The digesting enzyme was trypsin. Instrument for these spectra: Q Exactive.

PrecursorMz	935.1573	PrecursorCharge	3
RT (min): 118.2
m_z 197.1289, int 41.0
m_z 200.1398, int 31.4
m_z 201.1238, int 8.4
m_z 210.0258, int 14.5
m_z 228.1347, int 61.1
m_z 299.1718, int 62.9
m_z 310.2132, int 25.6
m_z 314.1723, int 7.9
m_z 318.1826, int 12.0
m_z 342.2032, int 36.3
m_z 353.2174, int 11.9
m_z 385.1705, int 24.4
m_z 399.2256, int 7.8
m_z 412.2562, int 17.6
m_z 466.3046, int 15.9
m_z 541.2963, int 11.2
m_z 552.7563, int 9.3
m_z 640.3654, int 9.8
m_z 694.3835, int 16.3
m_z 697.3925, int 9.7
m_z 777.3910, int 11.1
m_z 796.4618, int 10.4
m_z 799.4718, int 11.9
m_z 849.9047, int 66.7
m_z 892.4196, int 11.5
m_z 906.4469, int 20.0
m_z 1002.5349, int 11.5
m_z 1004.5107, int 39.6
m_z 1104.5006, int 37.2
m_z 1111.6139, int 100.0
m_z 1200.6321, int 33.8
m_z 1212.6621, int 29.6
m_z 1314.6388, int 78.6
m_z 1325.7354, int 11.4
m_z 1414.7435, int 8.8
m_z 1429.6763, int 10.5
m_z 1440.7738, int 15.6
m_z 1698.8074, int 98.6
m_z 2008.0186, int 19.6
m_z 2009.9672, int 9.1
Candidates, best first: {"NLAIEVGVPVIPATDPLPDDMDEVKR": "99%"}
PTMs: none | Calculated mass: 2802.4473 Da | Precursor error: +1.0 ppm | Intensity explained: 72% | Cleavages seen: 14 of 25 | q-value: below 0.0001 | Measured neutral mass: 2802.450 Da
Interpreted peaks: 1698.8074 y15, 1314.6388 y11, 849.9047 y15^2+, 299.1718 b3, 228.1347 b2, 197.1289 int VP, 1004.5107 y18^2+, 1104.5006 y9, 342.2032 int IEV, 200.1398 a2, 310.2132 int PVI, 385.1705 int PATD, 906.4469 y16^2+, 2008.0186 y18, 412.2562 b4, 353.2174 int VGVP, 892.4196 y7, 541.2963 b5, 777.3910 y6, 1429.6763 y12, 796.4618 b8, 640.3654 b6, 697.3925 b7, 552.7563 y9^2+, 314.1723 int AIE, 399.2256 int IEVG